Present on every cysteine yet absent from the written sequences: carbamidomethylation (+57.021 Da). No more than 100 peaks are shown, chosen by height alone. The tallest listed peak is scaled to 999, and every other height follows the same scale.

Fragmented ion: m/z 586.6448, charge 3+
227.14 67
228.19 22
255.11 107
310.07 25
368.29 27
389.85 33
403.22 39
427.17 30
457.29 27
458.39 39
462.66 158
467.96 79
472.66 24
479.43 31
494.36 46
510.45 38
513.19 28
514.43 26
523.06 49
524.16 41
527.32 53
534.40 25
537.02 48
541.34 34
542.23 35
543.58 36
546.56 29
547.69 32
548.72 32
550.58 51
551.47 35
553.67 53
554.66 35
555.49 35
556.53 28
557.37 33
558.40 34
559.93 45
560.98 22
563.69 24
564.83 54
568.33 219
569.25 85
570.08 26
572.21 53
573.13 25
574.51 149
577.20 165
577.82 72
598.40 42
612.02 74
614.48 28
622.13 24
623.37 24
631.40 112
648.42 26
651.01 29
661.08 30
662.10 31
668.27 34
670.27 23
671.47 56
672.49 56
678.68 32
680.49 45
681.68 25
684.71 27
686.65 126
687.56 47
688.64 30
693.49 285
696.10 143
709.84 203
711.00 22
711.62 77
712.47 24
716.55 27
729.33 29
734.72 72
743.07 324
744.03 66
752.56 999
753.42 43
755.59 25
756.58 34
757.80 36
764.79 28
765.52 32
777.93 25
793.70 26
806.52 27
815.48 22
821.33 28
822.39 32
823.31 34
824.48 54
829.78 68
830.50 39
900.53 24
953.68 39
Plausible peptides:
  [+26.0157]-VELENGHEILAHVSGK (60%)
  anything else (40%)
Fragment annotation: y5+ (527.32), y6+ +A (598.40), y8+ +IL (824.48), y11++ +GHE (574.51), y12++ +N (631.40), y13++ +E (696.10), y14++ +L (752.56), b2+ +[+26.0157]-VE (255.11), b3+ +L (368.29), b6+ +ENG (668.27), y7-H2O+ (693.49)

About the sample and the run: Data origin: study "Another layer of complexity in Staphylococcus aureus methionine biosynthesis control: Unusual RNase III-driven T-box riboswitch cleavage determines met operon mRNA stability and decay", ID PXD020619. The sample under study is from Staphylococcus aureus subsp. aureus str. Newman. enzyme=trypsin. Fragmentation method: CID. Fragment masses are of low resolution, good to about 0.5 m/z.